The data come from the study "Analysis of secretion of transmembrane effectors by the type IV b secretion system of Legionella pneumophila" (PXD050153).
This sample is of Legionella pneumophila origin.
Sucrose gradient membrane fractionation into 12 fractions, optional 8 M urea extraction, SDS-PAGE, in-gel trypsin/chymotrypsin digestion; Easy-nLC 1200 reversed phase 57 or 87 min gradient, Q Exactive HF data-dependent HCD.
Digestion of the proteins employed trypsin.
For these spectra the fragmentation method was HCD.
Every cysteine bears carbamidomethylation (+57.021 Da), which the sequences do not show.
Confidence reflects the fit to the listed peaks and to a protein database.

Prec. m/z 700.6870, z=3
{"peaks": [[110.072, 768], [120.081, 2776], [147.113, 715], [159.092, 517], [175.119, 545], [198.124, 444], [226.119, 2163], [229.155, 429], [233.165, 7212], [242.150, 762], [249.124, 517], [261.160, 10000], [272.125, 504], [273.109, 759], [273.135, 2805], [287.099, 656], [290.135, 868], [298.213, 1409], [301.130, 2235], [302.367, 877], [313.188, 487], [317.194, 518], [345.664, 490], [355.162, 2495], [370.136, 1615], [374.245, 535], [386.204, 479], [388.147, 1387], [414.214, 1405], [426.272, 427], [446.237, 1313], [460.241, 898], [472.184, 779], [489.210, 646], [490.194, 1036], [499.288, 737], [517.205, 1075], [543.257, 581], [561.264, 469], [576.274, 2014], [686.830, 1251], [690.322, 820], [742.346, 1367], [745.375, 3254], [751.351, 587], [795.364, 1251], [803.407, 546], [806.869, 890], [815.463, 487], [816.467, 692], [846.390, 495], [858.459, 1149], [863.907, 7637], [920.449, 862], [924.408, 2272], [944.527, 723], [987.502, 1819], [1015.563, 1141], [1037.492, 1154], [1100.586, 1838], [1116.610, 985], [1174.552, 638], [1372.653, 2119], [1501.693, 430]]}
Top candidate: LFIPQEPTHIESFDEAAR (high, 99%)
Mods: none; Precursor mass error: +3.2 ppm; Share of listed intensity explained: 60%; Bonds covered: 12 of 17; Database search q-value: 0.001; From protein: IcmV (icmV, Q5ZS32); Species: Legionella pneumophila; Residues the ladder does not order: L1-F2, P4-Q5, P7-T8, S12-F13
Peaks accounted for:
| m/z | ion |
|---|---|
| 110.072 | Imm-H |
| 120.081 | Imm-F |
| 175.119 | y1 |
| 198.124 | internal PQ-CO |
| 226.119 | internal PQ |
| 233.165 | a2 |
| 261.160 | b2 |
| 272.125 | internal EAA |
| 317.194 | y3 |
| 345.664 | y6-H2O^2+ |
| 355.162 | internal PQE |
| 374.245 | b3 |
| 446.237 | y4 |
| 543.257 | y5-H2O |
| 561.264 | y5 |
| 576.274 | y15^3+ |
| 686.830 | y12^2+ |
| 690.322 | y6-H2O |
| 742.346 | y13-H2O^2+ |
| 751.351 | y13^2+ |
| 795.364 | y7 |
| 806.869 | y14-NH3^2+ |
| 863.907 | y15^2+ |
| 920.449 | y16^2+ |
| 924.408 | y8 |
| 1037.492 | y9 |
| 1174.552 | y10 |
| 1372.653 | y12 |
| 1501.693 | y13 |